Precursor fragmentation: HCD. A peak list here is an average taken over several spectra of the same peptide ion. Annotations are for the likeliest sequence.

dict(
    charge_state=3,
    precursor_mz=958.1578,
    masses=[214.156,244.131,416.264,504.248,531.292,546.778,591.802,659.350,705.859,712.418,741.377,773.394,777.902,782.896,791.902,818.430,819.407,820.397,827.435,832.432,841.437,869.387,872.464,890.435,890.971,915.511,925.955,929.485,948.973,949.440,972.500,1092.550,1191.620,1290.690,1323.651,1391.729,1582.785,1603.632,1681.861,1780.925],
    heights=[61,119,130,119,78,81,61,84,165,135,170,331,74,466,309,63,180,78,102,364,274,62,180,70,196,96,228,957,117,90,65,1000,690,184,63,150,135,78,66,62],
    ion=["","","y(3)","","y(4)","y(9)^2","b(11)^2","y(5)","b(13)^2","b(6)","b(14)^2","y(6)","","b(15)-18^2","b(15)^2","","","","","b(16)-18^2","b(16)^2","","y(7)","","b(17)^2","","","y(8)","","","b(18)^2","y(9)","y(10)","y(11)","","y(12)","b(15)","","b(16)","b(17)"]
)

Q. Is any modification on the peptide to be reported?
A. None to report.

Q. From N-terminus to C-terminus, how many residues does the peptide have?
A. The peptide has 26 residues.

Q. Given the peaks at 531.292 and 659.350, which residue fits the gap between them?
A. Gap 128.058: glutamine (Q), residue mass 128.059.

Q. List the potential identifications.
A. KVLFSHPGSNDLDATVVYGVNQDQLR
Confidence: almost certain

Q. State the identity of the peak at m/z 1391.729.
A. That's y(12) at m/z 1391.729, in other words the last 12 residues (TVVYGVNQDQLR), charge 1+.

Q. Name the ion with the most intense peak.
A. For m/z 1092.550, the assignment is y(9): the last 9 residues (YGVNQDQLR), charge 1+.

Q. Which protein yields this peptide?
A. D-erythrose-4-phosphate dehydrogenase (epd, P0A9B6), residues 119 to 144.